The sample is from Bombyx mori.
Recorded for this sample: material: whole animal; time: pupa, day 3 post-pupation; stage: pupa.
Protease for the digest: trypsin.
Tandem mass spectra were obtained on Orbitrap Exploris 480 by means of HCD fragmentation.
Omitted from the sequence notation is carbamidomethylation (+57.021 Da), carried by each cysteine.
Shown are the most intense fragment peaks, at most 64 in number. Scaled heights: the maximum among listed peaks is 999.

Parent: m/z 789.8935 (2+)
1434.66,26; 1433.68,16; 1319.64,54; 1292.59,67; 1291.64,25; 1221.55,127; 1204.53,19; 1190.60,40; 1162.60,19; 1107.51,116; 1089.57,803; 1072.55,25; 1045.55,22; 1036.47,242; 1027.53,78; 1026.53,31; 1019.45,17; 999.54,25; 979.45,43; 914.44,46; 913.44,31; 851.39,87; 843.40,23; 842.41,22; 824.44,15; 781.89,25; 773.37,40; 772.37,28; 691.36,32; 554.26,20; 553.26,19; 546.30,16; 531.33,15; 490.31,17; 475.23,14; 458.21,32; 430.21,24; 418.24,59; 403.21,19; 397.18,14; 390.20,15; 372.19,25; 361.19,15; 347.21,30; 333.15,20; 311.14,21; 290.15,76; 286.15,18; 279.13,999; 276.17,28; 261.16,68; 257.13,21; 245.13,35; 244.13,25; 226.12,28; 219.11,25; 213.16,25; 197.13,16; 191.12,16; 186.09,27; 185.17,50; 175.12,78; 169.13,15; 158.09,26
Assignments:
y2	261.16
y3	390.20
y4	553.26
b2	186.09
b7	842.41
b8	913.44
b9	1026.53
y2-NH3	244.13
y3-H2O	372.19
a2	158.09
Best candidate: ANREEIEALYENK
Confidence: highly likely, 90%
Calculated monoisotopic mass: 1577.7686 Da | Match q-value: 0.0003 | From protein: Lamin Dm0 (101743323, A0A8R1WPW6) | Species: Bombyx mori | Precursor neutral mass: 1577.772 Da | Residues the ladder does not order: A1-N2, R3-E7, N12-K13